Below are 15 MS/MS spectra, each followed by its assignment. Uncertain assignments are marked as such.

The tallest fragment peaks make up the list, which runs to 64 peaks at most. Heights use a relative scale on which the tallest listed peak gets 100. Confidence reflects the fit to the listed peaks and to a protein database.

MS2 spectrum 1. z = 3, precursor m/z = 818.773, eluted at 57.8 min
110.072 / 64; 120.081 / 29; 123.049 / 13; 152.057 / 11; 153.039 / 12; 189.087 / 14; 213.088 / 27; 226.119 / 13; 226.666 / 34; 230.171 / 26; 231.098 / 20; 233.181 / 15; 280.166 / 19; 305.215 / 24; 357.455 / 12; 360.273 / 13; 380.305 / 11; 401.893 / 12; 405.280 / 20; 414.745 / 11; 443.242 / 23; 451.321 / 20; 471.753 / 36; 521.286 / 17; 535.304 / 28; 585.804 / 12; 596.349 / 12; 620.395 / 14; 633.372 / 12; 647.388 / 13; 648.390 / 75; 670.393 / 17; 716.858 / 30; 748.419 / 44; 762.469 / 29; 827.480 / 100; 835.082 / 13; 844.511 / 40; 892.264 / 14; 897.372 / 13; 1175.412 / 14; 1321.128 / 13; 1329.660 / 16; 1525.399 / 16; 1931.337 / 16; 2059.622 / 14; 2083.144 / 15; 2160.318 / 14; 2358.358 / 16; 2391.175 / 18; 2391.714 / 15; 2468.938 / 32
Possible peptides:
  (+304.21)-NETVHGVEFDFIPDVK(+304.21)	99%
Calculated monoisotopic mass: 2453.3088 Da
Observed mass: 2453.297 Da
Termini: one end was not made by the enzyme
Peak assignments: 648.390 y3-17, 110.072 imm. H, 748.419 b4, 471.753 b6(2+), 716.858 b10(2+), 120.081 imm. F, 762.469 y4, 305.215 cleaved tag, 443.242 b5(2+), 451.321 y1, 521.286 b7(2+), 585.804 b8(2+)

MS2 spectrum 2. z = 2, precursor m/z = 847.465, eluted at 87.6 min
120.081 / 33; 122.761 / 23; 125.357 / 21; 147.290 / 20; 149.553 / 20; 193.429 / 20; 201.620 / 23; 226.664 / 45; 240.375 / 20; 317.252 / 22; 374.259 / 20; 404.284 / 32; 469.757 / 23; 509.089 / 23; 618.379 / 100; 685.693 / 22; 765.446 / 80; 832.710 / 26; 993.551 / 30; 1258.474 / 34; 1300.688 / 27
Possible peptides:
  (+304.21)-VVDFIDEGVNIGL	75%
  other	25%
Observed mass: 1692.915 Da
Peak assignments: 618.379 b3, 765.446 b4, 120.081 imm. F, 404.284 b1, 993.551 b6

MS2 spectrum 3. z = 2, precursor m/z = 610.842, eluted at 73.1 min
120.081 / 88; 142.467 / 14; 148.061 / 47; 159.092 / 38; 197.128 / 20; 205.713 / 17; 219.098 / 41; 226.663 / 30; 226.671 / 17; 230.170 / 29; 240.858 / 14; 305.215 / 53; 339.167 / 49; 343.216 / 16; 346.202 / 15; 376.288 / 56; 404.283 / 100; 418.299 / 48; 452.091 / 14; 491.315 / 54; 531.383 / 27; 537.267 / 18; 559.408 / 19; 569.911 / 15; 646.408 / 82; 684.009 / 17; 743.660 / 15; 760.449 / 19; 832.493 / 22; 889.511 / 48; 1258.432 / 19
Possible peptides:
  (+304.21)-LIDWGLAE	99%
Calculated monoisotopic mass: 1219.6773 Da
Observed mass: 1219.669 Da
Termini: one end was not made by the enzyme
Peak assignments: 646.408 b3, 305.215 cleaved tag, 889.511 b5, 418.299 b1, 148.061 y1, 219.098 y2, 159.092 imm. W, 531.383 b2, 832.493 b4

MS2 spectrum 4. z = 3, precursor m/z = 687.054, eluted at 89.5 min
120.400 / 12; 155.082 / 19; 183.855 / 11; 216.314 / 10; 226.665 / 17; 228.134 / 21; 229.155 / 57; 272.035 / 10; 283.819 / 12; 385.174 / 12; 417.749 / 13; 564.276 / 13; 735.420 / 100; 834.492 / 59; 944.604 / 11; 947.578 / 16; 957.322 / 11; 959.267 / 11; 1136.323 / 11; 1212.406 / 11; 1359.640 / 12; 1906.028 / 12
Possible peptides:
  (+304.21)-TITDVINIGIGGSDLGPL	60%
  other	40%
Observed mass: 2058.140 Da
Peak assignments: 735.420 b4, 834.492 b5, 229.155 y2, 228.134 int. IN, 155.082 int. GP, 947.578 b6

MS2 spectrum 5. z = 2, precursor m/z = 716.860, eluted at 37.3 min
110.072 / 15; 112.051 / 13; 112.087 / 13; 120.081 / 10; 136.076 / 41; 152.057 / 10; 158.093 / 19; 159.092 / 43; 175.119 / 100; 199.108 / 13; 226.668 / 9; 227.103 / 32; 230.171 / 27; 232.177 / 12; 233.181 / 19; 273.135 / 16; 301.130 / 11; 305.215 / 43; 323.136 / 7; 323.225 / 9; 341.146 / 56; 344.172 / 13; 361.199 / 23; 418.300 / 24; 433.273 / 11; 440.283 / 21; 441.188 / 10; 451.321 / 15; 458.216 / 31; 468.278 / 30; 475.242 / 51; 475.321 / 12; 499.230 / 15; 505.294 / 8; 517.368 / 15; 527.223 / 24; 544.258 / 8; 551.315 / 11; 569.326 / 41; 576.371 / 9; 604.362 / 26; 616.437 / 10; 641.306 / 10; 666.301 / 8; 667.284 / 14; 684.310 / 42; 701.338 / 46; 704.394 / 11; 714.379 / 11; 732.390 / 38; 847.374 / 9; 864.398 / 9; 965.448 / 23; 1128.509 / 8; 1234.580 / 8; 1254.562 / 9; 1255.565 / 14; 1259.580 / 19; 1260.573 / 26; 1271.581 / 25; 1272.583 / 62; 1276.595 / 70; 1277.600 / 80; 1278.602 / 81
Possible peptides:
  (+304.21)-YTYPENWR	99%
Calculated monoisotopic mass: 1431.7108 Da
Observed mass: 1431.705 Da
Termini: one end was not made by the enzyme
Peak assignments: 175.119 y1, 341.146 int. PEN, 475.242 y3, 701.338 y5, 305.215 cleaved tag, 159.092 imm. W, 684.310 y5-17, 136.076 imm. Y, 569.326 b2, 732.390 b3, 458.216 y3-17, 468.278 b1, 527.223 int. PENW, 361.199 y2, 965.448 y7, 440.283 a1, 158.093 y1-17, 112.087 imm. R-17, 344.172 y2-17, 551.315 b2-18, 714.379 b3-18, 704.394 a3, 864.398 y6, 847.374 y6-17, 323.136 int. PEN-18

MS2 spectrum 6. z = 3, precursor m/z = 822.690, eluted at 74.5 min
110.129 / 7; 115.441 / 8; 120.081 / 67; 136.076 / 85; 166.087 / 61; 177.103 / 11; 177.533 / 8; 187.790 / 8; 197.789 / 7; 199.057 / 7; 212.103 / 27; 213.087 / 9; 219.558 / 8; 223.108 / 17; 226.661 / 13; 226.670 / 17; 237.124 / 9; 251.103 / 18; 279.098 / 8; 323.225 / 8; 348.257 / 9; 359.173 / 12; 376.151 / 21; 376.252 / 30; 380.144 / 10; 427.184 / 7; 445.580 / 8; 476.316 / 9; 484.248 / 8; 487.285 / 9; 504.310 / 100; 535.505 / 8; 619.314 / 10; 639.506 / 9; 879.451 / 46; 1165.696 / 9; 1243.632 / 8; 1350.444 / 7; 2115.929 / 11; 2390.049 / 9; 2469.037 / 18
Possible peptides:
  (+304.21)-AQPYDPNFYDETYDYGGF	90%
Calculated monoisotopic mass: 2465.0660 Da
Observed mass: 2465.048 Da
Termini: one end was not made by the enzyme
Peak assignments: 504.310 b2, 136.076 imm. Y, 120.081 imm. F, 166.087 y1, 879.451 b5, 376.252 b1, 212.103 int. PN, 376.151 int. PYD, 251.103 int. YD-28, 223.108 y2, 359.173 int. PNF, 380.144 int. TYD, 348.257 a1, 213.087 int. DP, 487.285 b2-17, 476.316 a2, 279.098 int. YD

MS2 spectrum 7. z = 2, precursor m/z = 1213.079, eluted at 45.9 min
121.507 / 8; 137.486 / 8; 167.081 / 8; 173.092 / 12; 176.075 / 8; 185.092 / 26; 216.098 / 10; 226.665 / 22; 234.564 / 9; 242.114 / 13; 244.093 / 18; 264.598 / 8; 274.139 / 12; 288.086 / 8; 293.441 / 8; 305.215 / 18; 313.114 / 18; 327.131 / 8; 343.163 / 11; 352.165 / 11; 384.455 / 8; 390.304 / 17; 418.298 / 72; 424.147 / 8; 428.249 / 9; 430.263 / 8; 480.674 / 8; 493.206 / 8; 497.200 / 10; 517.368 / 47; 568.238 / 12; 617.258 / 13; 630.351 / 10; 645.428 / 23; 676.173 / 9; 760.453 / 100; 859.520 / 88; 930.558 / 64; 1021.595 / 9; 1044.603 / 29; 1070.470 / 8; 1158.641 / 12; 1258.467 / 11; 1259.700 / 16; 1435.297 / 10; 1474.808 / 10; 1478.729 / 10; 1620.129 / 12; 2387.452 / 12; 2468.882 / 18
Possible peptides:
  (+304.21)-LVQDVANNTNEEAGDGTTTAT	90%
Calculated monoisotopic mass: 2424.1577 Da
Observed mass: 2424.143 Da
Termini: one end was not made by the enzyme
Peak assignments: 760.453 b4, 859.520 b5, 418.298 b1, 930.558 b6, 517.368 b2, 1044.603 b7, 645.428 b3, 305.215 cleaved tag, 244.093 int. QD, 390.304 a1, 1259.700 b9, 1158.641 b8, 274.139 y3-18, 173.092 y2-18, 343.163 int. VQD, 216.098 int. NT

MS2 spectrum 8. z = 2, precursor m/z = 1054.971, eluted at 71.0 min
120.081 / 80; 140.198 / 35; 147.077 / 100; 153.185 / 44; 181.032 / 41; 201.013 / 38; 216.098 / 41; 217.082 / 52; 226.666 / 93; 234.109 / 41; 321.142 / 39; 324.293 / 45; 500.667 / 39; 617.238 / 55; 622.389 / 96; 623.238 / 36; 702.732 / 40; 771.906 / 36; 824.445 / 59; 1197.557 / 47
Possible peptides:
  (+304.21)-GLFSDEEDSEDLFSSQ	90%
Calculated monoisotopic mass: 2107.9394 Da
Observed mass: 2107.927 Da
Termini: one end was not made by the enzyme
Peak assignments: 147.077 y1, 622.389 b3, 120.081 imm. F, 824.445 b5, 217.082 y2-17, 1197.557 b8, 216.098 y2-18, 234.109 y2, 321.142 y3

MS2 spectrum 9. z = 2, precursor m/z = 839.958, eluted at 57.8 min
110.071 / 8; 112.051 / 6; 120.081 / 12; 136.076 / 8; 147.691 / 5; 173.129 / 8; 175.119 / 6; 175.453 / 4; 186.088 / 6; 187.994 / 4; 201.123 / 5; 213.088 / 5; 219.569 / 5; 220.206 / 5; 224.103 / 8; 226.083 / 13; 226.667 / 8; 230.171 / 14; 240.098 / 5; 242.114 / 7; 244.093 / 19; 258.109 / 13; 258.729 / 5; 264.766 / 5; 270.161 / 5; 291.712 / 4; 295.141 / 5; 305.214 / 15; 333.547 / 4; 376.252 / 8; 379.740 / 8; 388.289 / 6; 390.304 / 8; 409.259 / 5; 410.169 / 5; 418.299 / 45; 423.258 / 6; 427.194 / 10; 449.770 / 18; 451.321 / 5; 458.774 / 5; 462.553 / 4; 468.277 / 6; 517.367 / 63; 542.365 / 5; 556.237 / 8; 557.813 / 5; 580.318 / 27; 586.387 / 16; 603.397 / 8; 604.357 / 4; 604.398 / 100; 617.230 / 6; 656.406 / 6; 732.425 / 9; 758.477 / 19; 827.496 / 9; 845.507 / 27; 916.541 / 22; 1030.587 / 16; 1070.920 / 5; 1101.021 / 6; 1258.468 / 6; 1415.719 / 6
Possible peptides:
  (+304.21)-LVSPGSANETSSIL	99%
Calculated monoisotopic mass: 1677.9110 Da
Observed mass: 1677.901 Da
Termini: one end was not made by the enzyme
Peak assignments: 604.398 b3, 517.367 b2, 418.299 b1, 845.507 b6, 916.541 b7, 244.093 int. NE, 758.477 b5, 1030.587 b8, 586.387 b3-18, 305.214 cleaved tag, 226.083 int. NE-18, 427.194 int. PGSAN, 827.496 b6-18, 224.103 int. SPG-18, 390.304 a1, 173.129 int. SI-28, 556.237 int. PGSANE, 242.114 int. SPG, 186.088 int. AN, 201.123 int. SI

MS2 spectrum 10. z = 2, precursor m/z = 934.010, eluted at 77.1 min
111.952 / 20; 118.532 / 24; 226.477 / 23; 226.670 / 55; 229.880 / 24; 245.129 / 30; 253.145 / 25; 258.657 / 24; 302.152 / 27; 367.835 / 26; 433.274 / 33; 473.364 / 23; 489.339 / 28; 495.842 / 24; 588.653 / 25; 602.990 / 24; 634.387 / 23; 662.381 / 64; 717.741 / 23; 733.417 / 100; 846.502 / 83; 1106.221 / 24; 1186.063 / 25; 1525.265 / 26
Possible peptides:
  (+304.21)-QTQAIPYTGPFNLL	65%
  other	35%
Observed mass: 1866.005 Da
Peak assignments: 733.417 b4, 846.502 b5, 662.381 b3, 433.274 b1, 302.152 int. GPF, 634.387 a3

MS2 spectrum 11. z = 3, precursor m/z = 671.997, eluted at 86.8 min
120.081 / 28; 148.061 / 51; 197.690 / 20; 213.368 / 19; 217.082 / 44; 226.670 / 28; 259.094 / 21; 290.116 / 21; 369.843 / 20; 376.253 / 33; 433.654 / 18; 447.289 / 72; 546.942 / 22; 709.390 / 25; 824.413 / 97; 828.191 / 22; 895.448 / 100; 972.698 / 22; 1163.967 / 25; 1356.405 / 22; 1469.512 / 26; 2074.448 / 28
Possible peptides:
  (+304.21)-AAFDDAIAELDTLSEE	90%
Calculated monoisotopic mass: 2012.9751 Da
Observed mass: 2012.969 Da
Termini: one end was not made by the enzyme
Peak assignments: 895.448 b6, 824.413 b5, 447.289 b2, 148.061 y1, 217.082 int. DT, 376.253 b1, 120.081 imm. F, 709.390 b4, 259.094 y2-18

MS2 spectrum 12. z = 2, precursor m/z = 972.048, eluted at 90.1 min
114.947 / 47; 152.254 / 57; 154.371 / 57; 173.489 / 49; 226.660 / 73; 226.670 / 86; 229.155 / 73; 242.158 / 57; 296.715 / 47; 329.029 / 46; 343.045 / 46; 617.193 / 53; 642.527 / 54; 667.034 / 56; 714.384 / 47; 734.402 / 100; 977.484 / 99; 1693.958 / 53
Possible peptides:
  (+304.21)-SENVQDLLLLDVAPL	60%
  other	40%
Observed mass: 1942.081 Da
Peak assignments: 734.402 b4, 977.484 b6, 229.155 y2

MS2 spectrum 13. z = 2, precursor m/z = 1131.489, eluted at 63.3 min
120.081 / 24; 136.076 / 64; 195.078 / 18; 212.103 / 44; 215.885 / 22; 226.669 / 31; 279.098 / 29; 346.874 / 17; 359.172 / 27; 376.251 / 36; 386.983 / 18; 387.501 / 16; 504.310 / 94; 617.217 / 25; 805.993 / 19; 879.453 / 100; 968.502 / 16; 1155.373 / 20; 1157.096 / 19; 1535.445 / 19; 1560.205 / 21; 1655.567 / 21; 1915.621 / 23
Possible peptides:
  (+304.21)-AQPYDPNFYDETYDYG	60%
  other	40%
Observed mass: 2260.963 Da
Peak assignments: 879.453 b5, 504.310 b2, 136.076 imm. Y, 212.103 int. PN, 376.251 b1, 279.098 int. YD, 359.172 int. PNF, 120.081 imm. F

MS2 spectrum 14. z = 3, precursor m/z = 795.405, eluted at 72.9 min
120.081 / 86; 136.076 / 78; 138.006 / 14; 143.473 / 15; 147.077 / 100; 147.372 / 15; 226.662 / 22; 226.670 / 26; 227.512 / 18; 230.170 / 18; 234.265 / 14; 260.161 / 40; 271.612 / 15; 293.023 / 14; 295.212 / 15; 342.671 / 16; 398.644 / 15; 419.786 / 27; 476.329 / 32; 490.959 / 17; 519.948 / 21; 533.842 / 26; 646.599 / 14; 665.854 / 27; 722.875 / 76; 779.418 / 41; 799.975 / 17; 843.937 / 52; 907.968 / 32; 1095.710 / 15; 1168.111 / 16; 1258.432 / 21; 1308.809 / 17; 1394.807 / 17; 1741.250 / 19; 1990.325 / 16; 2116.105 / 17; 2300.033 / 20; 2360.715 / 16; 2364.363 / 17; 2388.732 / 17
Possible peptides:
  (+304.21)-TK(+304.21)IDC(+45.99)DNLEQYFIQ	99%
Calculated monoisotopic mass: 2383.2049 Da
Observed mass: 2383.193 Da
Termini: one end was not made by the enzyme
Peak assignments: 147.077 y1, 120.081 imm. F, 136.076 imm. Y, 722.875 b7(2+), 843.937 b9(2+), 779.418 b8(2+), 260.161 y2, 907.968 b10(2+), 476.329 b3(2+), 665.854 b6(2+), 419.786 b2(2+), 533.842 b4(2+)

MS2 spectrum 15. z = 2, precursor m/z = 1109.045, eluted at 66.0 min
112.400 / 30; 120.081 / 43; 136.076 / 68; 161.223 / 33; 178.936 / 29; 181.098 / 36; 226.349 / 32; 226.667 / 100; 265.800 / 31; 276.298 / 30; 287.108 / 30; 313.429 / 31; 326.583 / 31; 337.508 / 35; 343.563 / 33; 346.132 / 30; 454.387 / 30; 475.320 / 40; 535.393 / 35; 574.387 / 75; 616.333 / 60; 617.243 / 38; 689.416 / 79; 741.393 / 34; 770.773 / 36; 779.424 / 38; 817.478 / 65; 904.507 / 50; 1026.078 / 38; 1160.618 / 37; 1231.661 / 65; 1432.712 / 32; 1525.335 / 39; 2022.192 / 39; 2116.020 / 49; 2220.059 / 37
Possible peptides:
  (+304.21)-GIVDQSQQAYQEAFEIS	90%
Calculated monoisotopic mass: 2216.0922 Da
Observed mass: 2216.075 Da
Termini: one end was not made by the enzyme
Peak assignments: 689.416 b4, 574.387 b3, 136.076 imm. Y, 817.478 b5, 1231.661 b9, 904.507 b6, 120.081 imm. F, 475.320 b2, 1160.618 b8

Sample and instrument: Derived from Homo sapiens. Experimental condition: strain: LNCaP; material: nuclear lysate. Cleaved with trypsin. For these measurements the instrument was Orbitrap Exploris 480 and fragmentation was done by HCD.